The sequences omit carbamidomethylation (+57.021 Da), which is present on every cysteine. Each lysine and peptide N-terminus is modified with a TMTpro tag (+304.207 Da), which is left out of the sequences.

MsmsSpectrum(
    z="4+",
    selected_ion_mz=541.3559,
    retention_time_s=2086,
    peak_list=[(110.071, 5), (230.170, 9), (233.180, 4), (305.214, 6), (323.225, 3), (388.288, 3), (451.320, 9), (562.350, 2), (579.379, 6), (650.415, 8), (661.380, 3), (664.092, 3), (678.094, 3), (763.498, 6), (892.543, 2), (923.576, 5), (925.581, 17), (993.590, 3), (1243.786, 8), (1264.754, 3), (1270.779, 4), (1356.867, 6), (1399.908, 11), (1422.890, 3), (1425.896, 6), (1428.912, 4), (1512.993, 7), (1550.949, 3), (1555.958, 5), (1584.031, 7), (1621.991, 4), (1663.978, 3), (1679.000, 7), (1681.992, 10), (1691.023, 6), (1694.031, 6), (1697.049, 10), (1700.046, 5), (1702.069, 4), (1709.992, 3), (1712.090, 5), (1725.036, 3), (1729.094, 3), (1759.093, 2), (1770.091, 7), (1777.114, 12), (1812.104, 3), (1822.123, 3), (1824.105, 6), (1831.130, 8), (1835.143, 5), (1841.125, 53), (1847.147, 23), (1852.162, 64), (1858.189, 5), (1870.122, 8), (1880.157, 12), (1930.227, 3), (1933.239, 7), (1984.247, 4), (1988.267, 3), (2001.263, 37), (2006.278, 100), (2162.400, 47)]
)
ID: KKTELAQK
Confidence in the match: 90%
Runners-up: -
Modified residues: only the fixed ones | Molecular formula: C73[13C]28H176N16[15N]8O25 | Calculated mass: 2161.3941 Da | Error: +0.2 ppm | Matched intensity: 19% | Backbone bonds with an ion: 7 of 7 | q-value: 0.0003 | Neutral mass: 2161.394 Da
Peak labels: 2162.400 precursor, 1399.908 b4, 451.320 y1, 650.415 y3, 1512.993 b5, 1584.031 b6, 579.379 y2, 763.498 y4, 1425.896 y7, 305.214 whole tag, 1712.090 b7, 993.590 y6, 892.543 y5, 562.350 y2-NH3

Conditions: Sample origin: Rattus norvegicus. Sample conditions: material: hippocampus; time: young adult (8 weeks old at start); tmt mix: ethanol gavage and water gavage rats; fraction: 20. Peptides were produced with trypsin as the protease. Instrument used: Q Exactive HF.